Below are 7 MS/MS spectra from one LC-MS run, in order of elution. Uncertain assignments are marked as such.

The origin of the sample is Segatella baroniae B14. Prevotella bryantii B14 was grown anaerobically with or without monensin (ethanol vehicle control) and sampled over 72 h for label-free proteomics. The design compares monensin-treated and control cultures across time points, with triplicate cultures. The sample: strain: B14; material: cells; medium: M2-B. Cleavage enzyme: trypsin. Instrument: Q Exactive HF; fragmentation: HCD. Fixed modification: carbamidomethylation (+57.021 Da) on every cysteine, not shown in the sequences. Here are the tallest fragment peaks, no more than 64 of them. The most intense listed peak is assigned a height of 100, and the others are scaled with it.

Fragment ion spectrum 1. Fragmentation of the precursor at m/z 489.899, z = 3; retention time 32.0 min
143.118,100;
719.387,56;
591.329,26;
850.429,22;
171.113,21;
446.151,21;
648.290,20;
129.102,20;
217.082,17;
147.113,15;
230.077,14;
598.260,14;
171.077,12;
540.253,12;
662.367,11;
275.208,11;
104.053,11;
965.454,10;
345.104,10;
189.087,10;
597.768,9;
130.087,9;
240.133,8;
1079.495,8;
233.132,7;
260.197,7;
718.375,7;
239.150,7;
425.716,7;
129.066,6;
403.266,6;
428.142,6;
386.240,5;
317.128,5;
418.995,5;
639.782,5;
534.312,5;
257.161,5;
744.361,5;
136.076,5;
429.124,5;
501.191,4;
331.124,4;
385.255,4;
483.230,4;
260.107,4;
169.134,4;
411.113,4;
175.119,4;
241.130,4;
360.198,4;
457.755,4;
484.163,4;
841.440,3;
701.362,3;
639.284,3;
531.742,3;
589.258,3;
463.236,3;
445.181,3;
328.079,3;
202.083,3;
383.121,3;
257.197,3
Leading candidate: AVTDNDMGAGMQKK via the M+2 peak (confident, 99%)
Formula: C58H100N18O22S2 | Calculated monoisotopic mass: 1464.6701 Da | Bonds covered: 12 of 13 | Protein's organism: Segatella baroniae
Peak assignments:
143.118,100 <a2>;
719.387,56 <y7>;
591.329,26 <y5>;
850.429,22 <y8>;
171.113,21 <b2>;
446.151,21 <internal TDND>;
648.290,20 <y12²⁺>;
129.102,20 <y1-H2O>;
217.082,17 <internal TD>;
147.113,15 <y1>;
230.077,14 <internal DN>;
598.260,14 <?>;
171.077,12 <?>;
540.253,12 <y10²⁺>;
662.367,11 <y6>;
275.208,11 <y2>;
104.053,11 <M immonium>;
965.454,10 <y9>;
345.104,10 <internal DND>;
189.087,10 <internal TD-CO>;
597.768,9 <y11²⁺>;
130.087,9 <y1-NH3>;
240.133,8 <?>;
1079.495,8 <y10>;
233.132,7 <?>;
260.197,7 <?>;
718.375,7 <?>;
239.150,7 <?>;
425.716,7 <y8²⁺>;
129.066,6 <internal GA>;
403.266,6 <y3>;
428.142,6 <?>;
386.240,5 <y3-NH3>;
317.128,5 <internal GMQ>;
418.995,5 <?>;
639.782,5 <y12-NH3²⁺>;
534.312,5 <y4>;
257.161,5 <internal QK>;
744.361,5 <?>;
136.076,5 <?>;
429.124,5 <?>;
501.191,4 <?>;
331.124,4 <internal TDN>;
385.255,4 <y3-H2O>;
483.230,4 <y9²⁺>;
260.107,4 <internal MQ>;
169.134,4 <?>;
411.113,4 <?>;
175.119,4 <?>;
241.130,4 <?>;
360.198,4 <y7²⁺>;
457.755,4 <?>;
484.163,4 <?>;
841.440,3 <?>;
701.362,3 <?>;
639.284,3 <y12-H2O²⁺>;
531.742,3 <y10-NH3²⁺>;
589.258,3 <y11-NH3²⁺>;
463.236,3 <?>;
445.181,3 <?>;
328.079,3 <?>;
202.083,3 <internal DN-CO>;
383.121,3 <?>;
257.197,3 <y2-H2O>

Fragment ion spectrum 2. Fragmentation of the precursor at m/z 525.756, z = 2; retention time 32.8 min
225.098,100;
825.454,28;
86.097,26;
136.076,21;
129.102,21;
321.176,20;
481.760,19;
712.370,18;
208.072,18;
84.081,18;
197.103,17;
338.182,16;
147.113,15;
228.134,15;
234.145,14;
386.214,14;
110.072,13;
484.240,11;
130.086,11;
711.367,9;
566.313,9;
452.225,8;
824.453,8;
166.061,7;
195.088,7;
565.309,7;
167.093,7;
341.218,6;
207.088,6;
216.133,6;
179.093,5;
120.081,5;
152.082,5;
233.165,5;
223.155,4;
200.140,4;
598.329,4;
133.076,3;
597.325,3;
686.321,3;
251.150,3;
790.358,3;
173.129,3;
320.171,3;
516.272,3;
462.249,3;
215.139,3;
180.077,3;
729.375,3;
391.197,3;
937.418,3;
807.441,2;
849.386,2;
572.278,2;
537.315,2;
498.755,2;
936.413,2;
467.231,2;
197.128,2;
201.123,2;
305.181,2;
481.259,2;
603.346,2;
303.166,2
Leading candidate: ISYNADPNR via the M+1 peak (likely, 80%)
Peak assignments:
225.098,100 <?>;
825.454,28 <?>;
86.097,26 <L/I immonium>;
136.076,21 <Y immonium>;
129.102,21 <?>;
321.176,20 <?>;
481.760,19 <?>;
712.370,18 <?>;
208.072,18 <?>;
84.081,18 <?>;
197.103,17 <?>;
338.182,16 <?>;
147.113,15 <?>;
228.134,15 <?>;
234.145,14 <?>;
386.214,14 <y3>;
110.072,13 <?>;
484.240,11 <?>;
130.086,11 <?>;
711.367,9 <?>;
566.313,9 <?>;
452.225,8 <?>;
824.453,8 <?>;
166.061,7 <?>;
195.088,7 <?>;
565.309,7 <?>;
167.093,7 <?>;
341.218,6 <?>;
207.088,6 <?>;
216.133,6 <?>;
179.093,5 <?>;
120.081,5 <?>;
152.082,5 <?>;
233.165,5 <?>;
223.155,4 <?>;
200.140,4 <?>;
598.329,4 <?>;
133.076,3 <?>;
597.325,3 <?>;
686.321,3 <y6>;
251.150,3 <?>;
790.358,3 <?>;
173.129,3 <a2>;
320.171,3 <?>;
516.272,3 <?>;
462.249,3 <?>;
215.139,3 <?>;
180.077,3 <?>;
729.375,3 <?>;
391.197,3 <?>;
937.418,3 <y8 isotope>;
807.441,2 <?>;
849.386,2 <y7>;
572.278,2 <y5>;
537.315,2 <?>;
498.755,2 <?>;
936.413,2 <y8>;
467.231,2 <?>;
197.128,2 <?>;
201.123,2 <b2>;
305.181,2 <?>;
481.259,2 <?>;
603.346,2 <?>;
303.166,2 <?>

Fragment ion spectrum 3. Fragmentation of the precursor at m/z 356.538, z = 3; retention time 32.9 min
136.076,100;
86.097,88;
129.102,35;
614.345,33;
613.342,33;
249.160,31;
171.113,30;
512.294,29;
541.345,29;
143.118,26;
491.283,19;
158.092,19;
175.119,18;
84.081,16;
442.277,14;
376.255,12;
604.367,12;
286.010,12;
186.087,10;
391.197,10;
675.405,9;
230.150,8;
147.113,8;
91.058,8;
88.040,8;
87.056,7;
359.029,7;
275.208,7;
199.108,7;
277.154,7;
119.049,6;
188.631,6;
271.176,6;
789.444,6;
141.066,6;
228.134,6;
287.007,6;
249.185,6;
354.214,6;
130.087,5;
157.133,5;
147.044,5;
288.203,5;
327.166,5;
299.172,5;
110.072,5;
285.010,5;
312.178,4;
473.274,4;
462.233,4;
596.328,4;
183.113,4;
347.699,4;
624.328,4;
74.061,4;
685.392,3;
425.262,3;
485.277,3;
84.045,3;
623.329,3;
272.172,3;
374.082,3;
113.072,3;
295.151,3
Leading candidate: YINAIDTKK via the M+2 peak (confident, 99%)
Formula: C48H80N12O15 | Calculated monoisotopic mass: 1064.5866 Da | Bonds covered: 7 of 8 | Protein's organism: Segatella baroniae
Peak assignments:
136.076,100 <Y immonium>;
86.097,88 <L/I immonium>;
129.102,35 <y1-H2O>;
614.345,33 <?>;
613.342,33 <?>;
249.160,31 <a2>;
171.113,30 <?>;
512.294,29 <?>;
541.345,29 <?>;
143.118,26 <?>;
491.283,19 <y4>;
158.092,19 <internal NA-CO>;
175.119,18 <?>;
84.081,16 <K-NH3 immonium>;
442.277,14 <?>;
376.255,12 <y3>;
604.367,12 <y5>;
286.010,12 <?>;
186.087,10 <internal NA>;
391.197,10 <b3>;
675.405,9 <y6>;
230.150,8 <internal TK>;
147.113,8 <y1>;
91.058,8 <?>;
88.040,8 <D immonium>;
87.056,7 <N immonium>;
359.029,7 <?>;
275.208,7 <y2>;
199.108,7 <?>;
277.154,7 <b2>;
119.049,6 <?>;
188.631,6 <y3²⁺>;
271.176,6 <?>;
789.444,6 <y7>;
141.066,6 <?>;
228.134,6 <internal IN>;
287.007,6 <?>;
249.185,6 <?>;
354.214,6 <?>;
130.087,5 <y1-NH3>;
157.133,5 <?>;
147.044,5 <?>;
288.203,5 <?>;
327.166,5 <?>;
299.172,5 <internal INA>;
110.072,5 <?>;
285.010,5 <?>;
312.178,4 <?>;
473.274,4 <y4-H2O>;
462.233,4 <b4>;
596.328,4 <?>;
183.113,4 <?>;
347.699,4 <?>;
624.328,4 <?>;
74.061,4 <y1²⁺>;
685.392,3 <?>;
425.262,3 <?>;
485.277,3 <?>;
84.045,3 <?>;
623.329,3 <?>;
272.172,3 <?>;
374.082,3 <?>;
113.072,3 <?>;
295.151,3 <?>

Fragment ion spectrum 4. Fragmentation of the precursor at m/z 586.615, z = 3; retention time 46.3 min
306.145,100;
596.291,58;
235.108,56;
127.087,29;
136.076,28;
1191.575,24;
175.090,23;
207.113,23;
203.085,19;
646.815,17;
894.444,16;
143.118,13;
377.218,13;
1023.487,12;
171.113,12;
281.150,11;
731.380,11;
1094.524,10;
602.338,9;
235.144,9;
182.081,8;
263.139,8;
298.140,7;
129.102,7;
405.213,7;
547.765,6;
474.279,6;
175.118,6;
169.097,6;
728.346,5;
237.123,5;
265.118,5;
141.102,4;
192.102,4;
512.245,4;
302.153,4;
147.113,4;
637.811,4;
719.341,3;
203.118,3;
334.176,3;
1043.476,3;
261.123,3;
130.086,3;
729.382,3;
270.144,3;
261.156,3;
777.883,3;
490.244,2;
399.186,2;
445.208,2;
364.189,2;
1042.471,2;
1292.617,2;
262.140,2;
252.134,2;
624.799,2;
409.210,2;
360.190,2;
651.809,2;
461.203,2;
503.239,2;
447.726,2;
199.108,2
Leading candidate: AMVYTPAEYEQGNKR via the M+1 peak (confident, 99%)
Formula: C76H117N21O25S | Calculated monoisotopic mass: 1755.8250 Da | Bonds covered: 11 of 14 | Protein's organism: Segatella baroniae
Peak assignments:
306.145,100 <?>;
596.291,58 <y10²⁺>;
235.108,56 <?>;
127.087,29 <?>;
136.076,28 <Y immonium>;
1191.575,24 <y10>;
175.090,23 <a2>;
207.113,23 <?>;
203.085,19 <b2>;
646.815,17 <y11²⁺>;
894.444,16 <y7>;
143.118,13 <?>;
377.218,13 <?>;
1023.487,12 <y8>;
171.113,12 <internal TP-CO>;
281.150,11 <?>;
731.380,11 <y6>;
1094.524,10 <y9>;
602.338,9 <y5>;
235.144,9 <internal VY-CO>;
182.081,8 <?>;
263.139,8 <internal VY>;
298.140,7 <internal PAE>;
129.102,7 <?>;
405.213,7 <?>;
547.765,6 <y9²⁺>;
474.279,6 <y4>;
175.118,6 <y1>;
169.097,6 <internal PA>;
728.346,5 <y12²⁺>;
237.123,5 <internal YT-CO>;
265.118,5 <internal YT>;
141.102,4 <internal PA-CO>;
192.102,4 <?>;
512.245,4 <y8²⁺>;
302.153,4 <b3>;
147.113,4 <?>;
637.811,4 <y11-H2O²⁺>;
719.341,3 <y12-H2O²⁺>;
203.118,3 <?>;
334.176,3 <?>;
1043.476,3 <?>;
261.123,3 <?>;
130.086,3 <?>;
729.382,3 <?>;
270.144,3 <internal TPA>;
261.156,3 <?>;
777.883,3 <y13²⁺>;
490.244,2 <?>;
399.186,2 <internal TPAE>;
445.208,2 <?>;
364.189,2 <internal VYT>;
1042.471,2 <?>;
1292.617,2 <y11>;
262.140,2 <?>;
252.134,2 <internal TPA-H2O>;
624.799,2 <?>;
409.210,2 <?>;
360.190,2 <?>;
651.809,2 <?>;
461.203,2 <internal PAEY>;
503.239,2 <y8-H2O²⁺>;
447.726,2 <y7²⁺>;
199.108,2 <internal TP>

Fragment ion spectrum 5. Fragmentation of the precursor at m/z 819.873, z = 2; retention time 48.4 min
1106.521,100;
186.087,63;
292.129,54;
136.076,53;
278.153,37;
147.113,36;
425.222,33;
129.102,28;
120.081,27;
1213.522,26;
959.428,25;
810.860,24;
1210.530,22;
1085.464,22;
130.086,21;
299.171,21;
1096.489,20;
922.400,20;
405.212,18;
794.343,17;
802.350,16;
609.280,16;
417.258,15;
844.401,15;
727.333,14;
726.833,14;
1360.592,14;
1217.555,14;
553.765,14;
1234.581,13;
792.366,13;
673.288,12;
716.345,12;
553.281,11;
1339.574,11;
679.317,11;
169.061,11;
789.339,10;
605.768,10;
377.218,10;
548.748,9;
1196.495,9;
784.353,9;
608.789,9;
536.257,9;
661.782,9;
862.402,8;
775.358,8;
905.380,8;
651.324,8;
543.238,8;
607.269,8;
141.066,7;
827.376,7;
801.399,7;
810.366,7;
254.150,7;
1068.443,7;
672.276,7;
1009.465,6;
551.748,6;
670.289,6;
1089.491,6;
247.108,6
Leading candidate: ANLENHDQYQFMK via the M+1 peak (confident, 99%)
Formula: C71H104N20O23S | Calculated monoisotopic mass: 1636.7304 Da | Bonds covered: 11 of 12 | Protein's organism: Segatella baroniae
Peak assignments:
1106.521,100 <?>;
186.087,63 <b2>;
292.129,54 <internal QY>;
136.076,53 <Y immonium>;
278.153,37 <y2>;
147.113,36 <y1>;
425.222,33 <y3>;
129.102,28 <y1-H2O>;
120.081,27 <F immonium>;
1213.522,26 <b10>;
959.428,25 <y7>;
810.860,24 <p-NH3²⁺>;
1210.530,22 <y9>;
1085.464,22 <b9>;
130.086,21 <y1-NH3>;
299.171,21 <b3>;
1096.489,20 <y8>;
922.400,20 <b8>;
405.212,18 <?>;
794.343,17 <b7>;
802.350,16 <?>;
609.280,16 <?>;
417.258,15 <?>;
844.401,15 <y6>;
727.333,14 <y11²⁺ isotope>;
726.833,14 <y11²⁺>;
1360.592,14 <b11>;
1217.555,14 <?>;
553.765,14 <?>;
1234.581,13 <?>;
792.366,13 <?>;
673.288,12 <?>;
716.345,12 <y5>;
553.281,11 <y4>;
1339.574,11 <y10>;
679.317,11 <b6>;
169.061,11 <b2-NH3>;
789.339,10 <?>;
605.768,10 <y9²⁺>;
377.218,10 <?>;
548.748,9 <y8²⁺>;
1196.495,9 <b10-NH3>;
784.353,9 <?>;
608.789,9 <?>;
536.257,9 <y4-NH3>;
661.782,9 <y10-NH3²⁺>;
862.402,8 <?>;
775.358,8 <?>;
905.380,8 <b8-NH3>;
651.324,8 <a6>;
543.238,8 <b9²⁺>;
607.269,8 <b10²⁺>;
141.066,7 <?>;
827.376,7 <y6-NH3>;
801.399,7 <?>;
810.366,7 <p-H2O²⁺>;
254.150,7 <?>;
1068.443,7 <b9-NH3>;
672.276,7 <?>;
1009.465,6 <?>;
551.748,6 <?>;
670.289,6 <y10²⁺>;
1089.491,6 <?>;
247.108,6 <?>

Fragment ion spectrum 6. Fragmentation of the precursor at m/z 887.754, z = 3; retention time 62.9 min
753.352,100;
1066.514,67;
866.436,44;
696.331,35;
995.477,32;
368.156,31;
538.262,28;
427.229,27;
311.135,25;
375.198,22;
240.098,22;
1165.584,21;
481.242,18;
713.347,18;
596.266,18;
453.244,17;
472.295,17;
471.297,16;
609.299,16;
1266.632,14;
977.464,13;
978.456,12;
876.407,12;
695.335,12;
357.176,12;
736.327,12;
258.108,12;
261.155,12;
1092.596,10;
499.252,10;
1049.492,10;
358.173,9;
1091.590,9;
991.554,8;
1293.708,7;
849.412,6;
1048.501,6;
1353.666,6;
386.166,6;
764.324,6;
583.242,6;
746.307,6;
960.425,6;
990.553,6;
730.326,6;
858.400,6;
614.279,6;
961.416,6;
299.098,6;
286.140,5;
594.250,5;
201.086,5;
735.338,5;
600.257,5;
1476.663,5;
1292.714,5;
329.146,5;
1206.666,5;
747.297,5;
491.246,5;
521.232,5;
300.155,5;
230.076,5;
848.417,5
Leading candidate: EQAGIDVYTTNNSTVAEIGSAYNNK via the M+2 peak (probable, 95%)
Formula: C112H175N31O44 | Calculated monoisotopic mass: 2658.2409 Da | Bonds covered: 20 of 24 | Protein's organism: Segatella baroniae
Peak assignments:
753.352,100 <y7>;
1066.514,67 <y10>;
866.436,44 <y8>;
696.331,35 <y6>;
995.477,32 <y9>;
368.156,31 <b4-H2O>;
538.262,28 <y4>;
427.229,27 <?>;
311.135,25 <b3-H2O>;
375.198,22 <y3>;
240.098,22 <b2-H2O>;
1165.584,21 <y11>;
481.242,18 <b5-H2O>;
713.347,18 <b7>;
596.266,18 <b6-H2O>;
453.244,17 <?>;
472.295,17 <?>;
471.297,16 <?>;
609.299,16 <y5>;
1266.632,14 <y12>;
977.464,13 <b9>;
978.456,12 <y9-NH3>;
876.407,12 <b8>;
695.335,12 <b7-H2O>;
357.176,12 <internal AGID>;
736.327,12 <y7-NH3>;
258.108,12 <b2>;
261.155,12 <y2>;
1092.596,10 <?>;
499.252,10 <b5>;
1049.492,10 <y10-NH3>;
358.173,9 <y3-NH3>;
1091.590,9 <?>;
991.554,8 <?>;
1293.708,7 <?>;
849.412,6 <y8-NH3>;
1048.501,6 <y10-H2O>;
1353.666,6 <y13>;
386.166,6 <b4>;
764.324,6 <?>;
583.242,6 <?>;
746.307,6 <?>;
960.425,6 <b9-NH3>;
990.553,6 <?>;
730.326,6 <?>;
858.400,6 <b8-H2O>;
614.279,6 <b6>;
961.416,6 <?>;
299.098,6 <?>;
286.140,5 <internal GID>;
594.250,5 <?>;
201.086,5 <internal AE>;
735.338,5 <y7-H2O>;
600.257,5 <?>;
1476.663,5 <b14-H2O>;
1292.714,5 <?>;
329.146,5 <b3>;
1206.666,5 <?>;
747.297,5 <?>;
491.246,5 <?>;
521.232,5 <y4-NH3>;
300.155,5 <internal VAE>;
230.076,5 <?>;
848.417,5 <y8-H2O>

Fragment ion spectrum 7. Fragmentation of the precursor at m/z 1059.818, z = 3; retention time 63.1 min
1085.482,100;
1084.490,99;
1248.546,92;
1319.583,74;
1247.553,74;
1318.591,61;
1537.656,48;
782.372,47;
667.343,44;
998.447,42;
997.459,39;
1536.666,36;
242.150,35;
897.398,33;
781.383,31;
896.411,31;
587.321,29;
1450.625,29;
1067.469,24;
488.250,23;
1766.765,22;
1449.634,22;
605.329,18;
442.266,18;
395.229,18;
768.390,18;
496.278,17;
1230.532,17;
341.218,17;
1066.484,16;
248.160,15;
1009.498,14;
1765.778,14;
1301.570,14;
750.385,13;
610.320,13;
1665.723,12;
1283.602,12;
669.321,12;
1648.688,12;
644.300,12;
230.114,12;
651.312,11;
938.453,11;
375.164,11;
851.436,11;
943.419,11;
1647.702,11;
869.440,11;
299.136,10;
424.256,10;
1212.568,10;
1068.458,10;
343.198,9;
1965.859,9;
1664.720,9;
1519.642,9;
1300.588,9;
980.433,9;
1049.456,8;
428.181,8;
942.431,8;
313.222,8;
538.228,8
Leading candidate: GAIVTYYTSAGQAQTQSMAYSTDNGNTFTK via the M+1 peak (likely, 80%) / GAIVTYYTSAGQ[Deamidated]AQTQSMAYSTDNGNTFTK (unlikely, 5%) / GAIVTYYTSAGQAQ[Deamidated]TQSMAYSTDNGNTFTK (unlikely, 5%)
A deamidated peptide is hard to tell from a heavier isotope of the unmodified one.
Protein's organism: Segatella baroniae
Peak assignments (top candidate):
1085.482,100 <?>;
1084.490,99 <y10>;
1248.546,92 <y11 isotope>;
1319.583,74 <?>;
1247.553,74 <y11>;
1318.591,61 <y12>;
1537.656,48 <?>;
782.372,47 <?>;
667.343,44 <y6>;
998.447,42 <?>;
997.459,39 <y9>;
1536.666,36 <y14>;
242.150,35 <b3>;
897.398,33 <?>;
781.383,31 <y7>;
896.411,31 <y8>;
587.321,29 <b6-H2O>;
1450.625,29 <?>;
1067.469,24 <y10-NH3>;
488.250,23 <?>;
1766.765,22 <?>;
1449.634,22 <y13>;
605.329,18 <b6>;
442.266,18 <b5>;
395.229,18 <y3>;
768.390,18 <b7>;
496.278,17 <y4>;
1230.532,17 <y11-NH3>;
341.218,17 <b4>;
1066.484,16 <y10-H2O>;
248.160,15 <y2>;
1009.498,14 <b10-H2O>;
1765.778,14 <y16>;
1301.570,14 <y12-NH3>;
750.385,13 <b7-H2O>;
610.320,13 <y5>;
1665.723,12 <y15 isotope>;
1283.602,12 <?>;
669.321,12 <?>;
1648.688,12 <?>;
644.300,12 <?>;
230.114,12 <internal QT>;
651.312,11 <?>;
938.453,11 <b9-H2O>;
375.164,11 <?>;
851.436,11 <b8-H2O>;
943.419,11 <?>;
1647.702,11 <y15-NH3>;
869.440,11 <b8>;
299.136,10 <?>;
424.256,10 <b5-H2O>;
1212.568,10 <?>;
1068.458,10 <?>;
343.198,9 <?>;
1965.859,9 <?>;
1664.720,9 <y15>;
1519.642,9 <y14-NH3>;
1300.588,9 <y12-H2O>;
980.433,9 <y9-NH3>;
1049.456,8 <?>;
428.181,8 <internal TYY>;
942.431,8 <?>;
313.222,8 <a4>;
538.228,8 <?>